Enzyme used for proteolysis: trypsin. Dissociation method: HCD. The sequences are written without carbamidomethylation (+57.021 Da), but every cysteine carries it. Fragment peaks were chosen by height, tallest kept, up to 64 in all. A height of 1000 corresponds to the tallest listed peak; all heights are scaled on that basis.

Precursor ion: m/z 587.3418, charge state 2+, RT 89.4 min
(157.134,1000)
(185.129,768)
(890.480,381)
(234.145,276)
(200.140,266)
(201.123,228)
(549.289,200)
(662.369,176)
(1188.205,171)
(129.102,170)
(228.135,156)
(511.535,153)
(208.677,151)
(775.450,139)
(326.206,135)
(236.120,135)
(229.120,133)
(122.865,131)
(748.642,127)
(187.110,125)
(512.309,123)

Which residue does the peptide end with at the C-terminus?
Residue: lysine (K).

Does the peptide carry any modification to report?
No, none to report.

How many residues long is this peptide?
Length: 11 residues.

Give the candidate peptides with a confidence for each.
ALVDILSEVSK
How sure: 0.99

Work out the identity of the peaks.
129.102: y1-H2O, 157.134: a2, 185.129: b2, 187.110: int VS, 201.123: int LS, 229.120: int DI, 234.145: y2, 512.309: b5, 549.289: y5, 662.369: y6, 775.450: y7, 890.480: y8

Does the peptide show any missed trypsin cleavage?
No missed cleavages.

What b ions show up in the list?
b2 and b5.

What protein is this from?
Myb-binding protein 1A (MYBBP1A, Q9BQG0, Homo sapiens), residues 180 to 190.